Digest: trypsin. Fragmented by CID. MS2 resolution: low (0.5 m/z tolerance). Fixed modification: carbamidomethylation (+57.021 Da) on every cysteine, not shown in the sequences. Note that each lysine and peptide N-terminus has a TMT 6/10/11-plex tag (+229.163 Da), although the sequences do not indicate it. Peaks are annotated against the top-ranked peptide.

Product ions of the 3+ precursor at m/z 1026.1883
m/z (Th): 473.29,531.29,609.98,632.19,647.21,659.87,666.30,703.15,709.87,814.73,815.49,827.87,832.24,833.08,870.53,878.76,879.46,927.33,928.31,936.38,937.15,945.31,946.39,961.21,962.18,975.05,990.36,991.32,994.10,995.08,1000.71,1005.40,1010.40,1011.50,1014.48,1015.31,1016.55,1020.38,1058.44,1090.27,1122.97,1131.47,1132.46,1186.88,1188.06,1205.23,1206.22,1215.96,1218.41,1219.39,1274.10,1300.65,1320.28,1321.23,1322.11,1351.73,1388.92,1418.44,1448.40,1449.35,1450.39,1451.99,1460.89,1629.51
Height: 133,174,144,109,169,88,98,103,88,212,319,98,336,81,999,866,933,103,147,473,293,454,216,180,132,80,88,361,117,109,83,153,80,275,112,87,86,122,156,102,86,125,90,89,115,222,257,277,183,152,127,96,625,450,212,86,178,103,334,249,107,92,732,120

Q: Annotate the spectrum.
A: 945.31 y6, 473.29 y6^2, 1131.47 y7, 1218.41 y8, 666.30 y9^2, 1418.44 y10, 709.87 y10^2, 814.73 y12^2, 879.46 y13^2, 936.38 y14^2, 994.10 y15^2, 1058.44 y16^2, 1122.97 y17^2, 1388.92 y22^2, 632.19 b4, 703.15 b5, 832.24 b6, 961.21 b7, 1090.27 b8, 1205.23 b9, 1320.28 b10, 1448.40 b11, 928.31 y6-NH3, 927.33 y6-H2O or y14-H2O^2, 833.08 b6 iso1, 946.39 y6 iso1, 962.18 b7 iso1, 1132.46 y7 iso1, 1219.39 y8 iso1, 1321.23 b10 iso1, 1449.35 b11 iso1

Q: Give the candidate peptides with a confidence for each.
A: ATETAEEEDDQPLSLSWPTNTRK - very high, 99%